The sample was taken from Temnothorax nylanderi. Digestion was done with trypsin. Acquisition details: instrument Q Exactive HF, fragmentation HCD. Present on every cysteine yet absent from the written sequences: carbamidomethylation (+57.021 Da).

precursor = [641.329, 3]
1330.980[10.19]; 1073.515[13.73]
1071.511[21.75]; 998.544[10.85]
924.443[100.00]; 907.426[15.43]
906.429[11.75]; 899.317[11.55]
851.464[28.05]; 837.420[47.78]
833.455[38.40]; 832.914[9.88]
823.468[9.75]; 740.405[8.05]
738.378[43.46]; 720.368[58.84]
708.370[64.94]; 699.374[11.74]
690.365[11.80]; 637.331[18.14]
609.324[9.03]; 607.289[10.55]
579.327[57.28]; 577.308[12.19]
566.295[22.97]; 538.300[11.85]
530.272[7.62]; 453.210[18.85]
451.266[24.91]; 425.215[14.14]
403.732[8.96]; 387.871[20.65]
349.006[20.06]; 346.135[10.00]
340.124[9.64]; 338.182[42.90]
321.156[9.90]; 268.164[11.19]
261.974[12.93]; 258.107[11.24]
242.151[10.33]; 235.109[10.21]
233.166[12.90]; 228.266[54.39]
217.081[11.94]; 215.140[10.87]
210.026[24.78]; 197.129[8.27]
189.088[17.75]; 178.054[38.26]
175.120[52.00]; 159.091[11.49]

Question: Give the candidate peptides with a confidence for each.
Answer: LSDHLATLFSEEQIYR
P(correct): 0.99

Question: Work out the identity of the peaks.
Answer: 175.120 y1 | 189.088 int. SE-CO | 197.129 int. TL-H2O | 215.140 int. TL | 217.081 int. SE | 235.109 int. FS | 242.151 int. QI | 258.107 int. EQ | 321.156 y2-NH3 | 338.182 y2 | 340.124 int. SDH | 425.215 a4 | 451.266 y3 | 453.210 b4 | 538.300 a5 | 566.295 b5 | 579.327 y4 | 637.331 b6 | 690.365 y5-H2O | 708.370 y5 | 720.368 b7-H2O | 738.378 b7 | 823.468 a8 | 833.455 b8-H2O | 851.464 b8 | 906.429 y7-H2O | 907.426 y7-NH3 | 924.443 y7 | 1071.511 y8

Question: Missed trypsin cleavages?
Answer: None present.